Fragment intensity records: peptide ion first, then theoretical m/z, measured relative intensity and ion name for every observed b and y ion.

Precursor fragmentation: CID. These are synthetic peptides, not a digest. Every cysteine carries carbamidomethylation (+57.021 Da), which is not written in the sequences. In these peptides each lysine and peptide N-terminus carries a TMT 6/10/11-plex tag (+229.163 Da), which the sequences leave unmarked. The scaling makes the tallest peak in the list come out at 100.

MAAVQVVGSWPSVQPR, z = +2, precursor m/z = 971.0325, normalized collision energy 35
-----
361.211 [27] b1
400.230 [7] y3
432.248 [32] b2
478.751 [2] y8++
499.299 [2] y4
503.285 [61] b3
586.331 [6] y5
602.353 [54] b4
683.383 [72] y6
730.412 [78] b5
829.480 [83] b6
869.463 [24] y7
928.549 [66] b7
956.495 [23] y8
985.570 [13] b8
1013.516 [100] y9
1072.602 [28] b9
1112.585 [80] y10
1211.653 [46] y11
1258.682 [13] b10
1339.712 [58] y12
1355.734 [1] b11
1438.780 [30] y13
1509.817 [22] y14
1541.835 [7] b13
1580.854 [18] y15
1669.893 [7] b14
1766.946 [5] b15
-----

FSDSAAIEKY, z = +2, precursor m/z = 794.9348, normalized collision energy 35
-----
377.239 [12] b1
464.271 [6] b2
539.339 [32] y2
579.298 [100] b3
666.330 [10] b4
668.382 [22] y3
704.398 [46] b9++
737.367 [14] b5
781.466 [14] y4
808.404 [18] b6
852.503 [15] y5
921.488 [17] b7
923.540 [9] y6
1010.572 [93] y7
1050.531 [27] b8
1125.599 [7] y8
1212.631 [20] y9
-----

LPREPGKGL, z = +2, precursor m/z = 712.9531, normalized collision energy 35
-----
343.254 [62] b1
440.307 [3] b2
493.303 [3] y7++
541.830 [61] y8++
546.381 [4] y3
596.408 [27] b3
603.403 [5] y4
618.895 [45] b7++
647.406 [41] b8++
700.456 [100] y5
725.451 [46] b4
822.503 [1] b5
829.498 [18] y6
879.525 [3] b6
985.599 [2] y7
1082.652 [86] y8
-----

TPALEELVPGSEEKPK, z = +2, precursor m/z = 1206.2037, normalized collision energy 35
-----
376.276 [1] y1
473.328 [6] y2
499.308 [2] b3
612.392 [3] b4
665.393 [3] y8++
741.434 [7] b5
830.586 [7] y3
870.477 [16] b6
957.053 [3] y13++
959.629 [4] y4
970.043 [3] b14++
983.561 [38] b7
1041.098 [12] y15++
1082.630 [59] b8
1088.672 [2] y5
1175.704 [3] y6
1232.725 [3] y7
1329.778 [100] y8
1428.846 [9] y9
1452.778 [1] b12
1541.930 [4] y10
1581.821 [3] b13
1670.973 [3] y11
1800.016 [2] y12
1939.079 [3] b14
-----

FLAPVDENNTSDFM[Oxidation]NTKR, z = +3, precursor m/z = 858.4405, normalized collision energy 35
-----
377.239 [40] b1
490.323 [80] b2
521.289 [60] y6++
561.360 [100] b3
757.481 [20] b5
786.885 [20] y11++
872.508 [60] b6
908.920 [20] y13++
1001.551 [20] b7
1006.981 [100] y15++
1042.499 [40] y16++
1099.042 [40] y17++
1200.101 [20] b17++
1532.743 [40] b12
-----

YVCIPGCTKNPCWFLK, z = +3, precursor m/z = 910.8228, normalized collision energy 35
-----
376.276 [49] y1
393.234 [15] b1
489.360 [20] y2
491.773 [5] y5++
492.302 [22] b2
636.428 [22] y3
652.333 [39] b3
765.417 [51] b4
769.417 [32] b9++
775.950 [20] y8++
822.508 [27] y4
826.473 [56] y9++
862.469 [15] b5
874.965 [100] b11++
919.491 [5] b6
934.999 [10] y11++
954.980 [20] b12++
982.538 [5] y5
983.526 [100] y12++
1040.068 [10] y13++
1048.020 [24] b13++
1079.591 [68] y6
1120.083 [59] y14++
1121.554 [22] b14++
1169.617 [39] y15++
1178.096 [32] b15++
1180.569 [5] b8
1193.634 [22] y7
1537.827 [5] b9
1550.892 [2] y8
1651.939 [2] y9
-----

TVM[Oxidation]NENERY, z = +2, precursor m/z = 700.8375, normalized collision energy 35
-----
338.182 [100] y2
430.286 [50] b2
581.268 [100] y4
610.301 [100] b8++
691.365 [50] b4
820.407 [100] b5
1063.493 [100] b7
-----

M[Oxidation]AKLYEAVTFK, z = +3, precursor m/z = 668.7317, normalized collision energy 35
-----
312.700 [3] y3++
376.276 [21] y1
377.206 [5] b1
403.254 [4] b3++
459.796 [13] b4++
523.344 [37] y2
541.328 [26] b5++
600.347 [1] y8++
605.849 [52] b6++
624.392 [79] y3
641.367 [100] b7++
690.902 [45] b8++
723.460 [25] y4
741.426 [44] b9++
778.976 [3] y9++
794.497 [35] y5
805.501 [5] b3
814.495 [26] y10++
918.585 [1] b4
923.540 [58] y6
1086.603 [8] y7
1199.687 [3] y8
-----

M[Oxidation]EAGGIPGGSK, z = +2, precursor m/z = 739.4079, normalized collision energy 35
-----
376.276 [4] y1
377.206 [3] b1
463.308 [2] y2
506.248 [5] b2
520.329 [3] y3
577.351 [7] y4
634.307 [2] b4
674.403 [100] y5
691.328 [8] b5
787.488 [4] y6
804.412 [33] b6
844.509 [4] y7
901.530 [12] y8
972.568 [12] y9
1101.610 [6] y10
1102.540 [3] b10
-----

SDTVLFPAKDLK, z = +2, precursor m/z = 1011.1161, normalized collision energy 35
-----
317.202 [2] b1
376.276 [5] y1
432.229 [22] b2
489.360 [39] y2
533.277 [16] b3
565.371 [10] y6++
604.387 [14] y3
632.345 [31] b4
638.905 [9] y7++
695.447 [8] y8++
709.426 [4] b9++
745.429 [62] b5
766.940 [32] b10++
795.505 [29] y10++
823.482 [6] b11++
853.019 [3] y11++
892.498 [60] b6
961.645 [9] y4
989.551 [9] b7
1032.682 [6] y5
1060.588 [3] b8
1129.734 [100] y6
1276.803 [44] y7
1389.887 [24] y8
1417.846 [4] b9
1488.955 [5] y9
1532.872 [31] b10
1590.003 [16] y10
1645.957 [5] b11
1705.030 [2] y11
-----

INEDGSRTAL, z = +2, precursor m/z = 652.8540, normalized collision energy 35
-----
343.254 [10] b1
457.297 [6] b2
460.288 [1] y4
501.264 [12] b7++
547.320 [2] y5
551.788 [6] b8++
586.340 [18] b3
587.307 [27] b9++
604.341 [93] y6
701.367 [100] b4
719.368 [11] y7
758.388 [5] b5
845.420 [6] b6
848.411 [3] y8
962.454 [17] y9
-----

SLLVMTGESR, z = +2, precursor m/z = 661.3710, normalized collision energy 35
-----
262.151 [79] y2
317.202 [30] b1
391.194 [2] y3
430.286 [42] b2
448.215 [8] y4
543.370 [68] b3
549.263 [36] y5
642.439 [81] b4
680.303 [33] y6
773.479 [57] b5
779.372 [48] y7
874.527 [29] b6
892.456 [45] y8
931.548 [14] b7
1005.540 [29] y9
1060.591 [100] b8
1147.623 [14] b9
-----

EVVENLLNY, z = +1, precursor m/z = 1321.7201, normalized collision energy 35
-----
458.281 [13] b2
557.350 [20] b3
686.392 [33] b4
800.435 [64] b5
913.519 [100] b6
1026.603 [100] b7
1140.646 [77] b8
-----

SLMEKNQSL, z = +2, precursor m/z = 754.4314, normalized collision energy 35
-----
317.202 [11] b1
430.286 [14] b2
524.317 [11] b5++
561.327 [14] b3
581.339 [26] b6++
645.368 [57] b7++
688.884 [100] b8++
690.369 [34] b4
818.493 [30] y5
947.536 [17] y6
1047.627 [4] b5
1078.576 [21] y7
1161.670 [4] b6
1191.661 [14] y8
-----